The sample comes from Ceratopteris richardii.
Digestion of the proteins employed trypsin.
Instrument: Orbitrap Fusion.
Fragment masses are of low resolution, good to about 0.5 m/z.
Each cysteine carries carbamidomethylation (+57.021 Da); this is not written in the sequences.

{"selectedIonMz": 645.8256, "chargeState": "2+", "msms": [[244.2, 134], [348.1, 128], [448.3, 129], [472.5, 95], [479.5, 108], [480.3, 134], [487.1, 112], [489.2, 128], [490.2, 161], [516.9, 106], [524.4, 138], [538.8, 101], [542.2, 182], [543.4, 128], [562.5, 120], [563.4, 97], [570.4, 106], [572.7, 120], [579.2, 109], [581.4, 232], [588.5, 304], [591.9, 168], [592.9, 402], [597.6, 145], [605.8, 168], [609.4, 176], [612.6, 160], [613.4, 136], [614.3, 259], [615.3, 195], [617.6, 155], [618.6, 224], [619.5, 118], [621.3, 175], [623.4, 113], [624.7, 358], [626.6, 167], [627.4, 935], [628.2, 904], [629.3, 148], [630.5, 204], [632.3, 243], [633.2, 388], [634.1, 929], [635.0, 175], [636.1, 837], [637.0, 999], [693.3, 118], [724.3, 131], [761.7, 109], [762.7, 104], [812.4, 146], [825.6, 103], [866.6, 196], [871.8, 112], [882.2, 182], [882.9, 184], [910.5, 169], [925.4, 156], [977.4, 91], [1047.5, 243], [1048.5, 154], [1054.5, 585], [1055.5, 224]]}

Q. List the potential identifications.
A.
* HVELNMWHPK (confidence 0.99)

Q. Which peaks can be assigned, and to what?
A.
mz,ion
244.2,y2
348.1,b3-H2O
637.0,precursor-H2O^2
724.3,b6
812.4,y6
910.5,b7
925.4,y7
1047.5,b8
1048.5,b8 13C
1054.5,y8
1055.5,y8 13C

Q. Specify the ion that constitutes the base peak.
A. The ion observed at m/z 637.0 is precursor-H2O^2. It represents the whole peptide after loss of water.